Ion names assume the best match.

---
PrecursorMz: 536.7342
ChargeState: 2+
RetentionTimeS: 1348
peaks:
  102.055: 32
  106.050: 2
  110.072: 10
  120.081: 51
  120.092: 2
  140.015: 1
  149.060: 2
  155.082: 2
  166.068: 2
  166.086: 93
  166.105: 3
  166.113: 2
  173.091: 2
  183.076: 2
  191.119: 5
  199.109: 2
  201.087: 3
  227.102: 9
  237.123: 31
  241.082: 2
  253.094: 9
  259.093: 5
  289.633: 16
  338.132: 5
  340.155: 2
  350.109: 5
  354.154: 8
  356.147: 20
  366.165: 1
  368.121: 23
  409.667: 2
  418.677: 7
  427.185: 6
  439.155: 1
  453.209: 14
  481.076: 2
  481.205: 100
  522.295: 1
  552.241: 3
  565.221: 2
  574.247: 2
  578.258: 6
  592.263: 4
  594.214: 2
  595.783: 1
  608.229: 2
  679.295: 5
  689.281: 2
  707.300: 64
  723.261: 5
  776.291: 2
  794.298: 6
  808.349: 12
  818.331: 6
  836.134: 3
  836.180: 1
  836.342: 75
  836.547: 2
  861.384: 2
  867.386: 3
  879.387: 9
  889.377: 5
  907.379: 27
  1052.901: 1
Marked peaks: y(1) (166.086) | y(2) (237.123) | y(3) (366.165) | y(5) (592.263) | b(2) (253.094) | b(3) (368.121) | b(4) (481.205) | b(5) (578.258) | b(5)²⁺ (289.633) | b(6) (707.300) | b(6)²⁺ (354.154) | b(7) (836.342) | b(7)²⁺ (418.677) | b(8) (907.379) | y(5)-H2O (574.247) | b(3)-H2O (350.109) | b(7)-H2O (818.331) | b(7)-H2O²⁺ (409.667) | b(8)-H2O (889.377) | a(4) (453.209) | a(7) (808.349) | a(8) (879.387) | internal EA-CO (173.091) | internal EA-H2O (183.076) | internal PE-CO (199.109) | internal EA (201.087) | internal PE (227.102) | internal EE-H2O (241.082) | internal EE (259.093) | internal PEE-H2O (338.132) | internal PEE (356.147) | internal PEEA (427.185) | imm. E (102.055) | imm. H (110.072) | imm. F (120.081)
Plausible peptides:
1. HDDLPEEAF, firm
Mods: none
Calculated mass: 1071.4509 Da
Matched intensity: 91%
Cleavages seen: 7 of 8
Neutral mass: 1071.454 Da
Cleavage: one end was not made by the enzyme
Stretches of unproven order: H1-D2

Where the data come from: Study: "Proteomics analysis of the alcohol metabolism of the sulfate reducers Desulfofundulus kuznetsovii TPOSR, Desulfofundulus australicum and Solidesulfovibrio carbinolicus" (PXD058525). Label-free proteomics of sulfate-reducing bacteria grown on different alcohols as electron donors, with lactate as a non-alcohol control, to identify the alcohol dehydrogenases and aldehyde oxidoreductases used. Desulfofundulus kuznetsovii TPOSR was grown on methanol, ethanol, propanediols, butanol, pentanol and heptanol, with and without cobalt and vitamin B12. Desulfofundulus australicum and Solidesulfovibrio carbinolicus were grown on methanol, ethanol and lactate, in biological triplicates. Experimental condition: organism: Desulfofundulus kuznetsovii; strain: TPOSR; material: cells; genotype: wild type; treatment: electron donor: butanol; dose: 5 mM; medium: sulfate basal medium with cobalt and vitamin B12; time: mid-exponential phase; setting: 55 °C. Cleaved with trypsin. Acquisition: HCD on Orbitrap Exploris 480.